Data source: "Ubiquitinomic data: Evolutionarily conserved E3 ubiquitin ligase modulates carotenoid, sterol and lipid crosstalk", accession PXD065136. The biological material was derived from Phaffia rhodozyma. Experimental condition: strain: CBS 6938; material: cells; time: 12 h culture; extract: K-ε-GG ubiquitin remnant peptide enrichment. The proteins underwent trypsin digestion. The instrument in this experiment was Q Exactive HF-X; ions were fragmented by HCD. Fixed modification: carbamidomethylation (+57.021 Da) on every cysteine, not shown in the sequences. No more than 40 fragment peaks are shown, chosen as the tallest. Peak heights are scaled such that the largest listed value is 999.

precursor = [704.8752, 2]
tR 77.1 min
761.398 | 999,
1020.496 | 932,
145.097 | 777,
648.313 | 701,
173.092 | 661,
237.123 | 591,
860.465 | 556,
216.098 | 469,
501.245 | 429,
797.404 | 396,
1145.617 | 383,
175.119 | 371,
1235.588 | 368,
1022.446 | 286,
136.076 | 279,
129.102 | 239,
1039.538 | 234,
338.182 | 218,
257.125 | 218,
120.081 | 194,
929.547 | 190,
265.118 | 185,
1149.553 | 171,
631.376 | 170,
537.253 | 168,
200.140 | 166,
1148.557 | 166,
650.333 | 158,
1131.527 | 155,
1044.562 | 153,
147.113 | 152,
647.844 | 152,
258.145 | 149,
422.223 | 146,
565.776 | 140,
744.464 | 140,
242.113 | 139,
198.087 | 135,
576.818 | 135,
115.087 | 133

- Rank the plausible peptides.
  * TYTNGQLLETIR, probability 0.99

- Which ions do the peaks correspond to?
  b9 1020.496; a2 237.123; y1 175.119; imm(Y) 136.076; y8 929.547; b2 265.118; y5 631.376; y6 744.464
Further peaks fit a co-eluting peptide: TASQCVLFYYR, 2+, precursor 704.34. Ions: b2 173.092; y2 338.182; y3 501.245; y4 648.313; y5 761.398; y6 860.465; y8 1148.557; y9 1235.588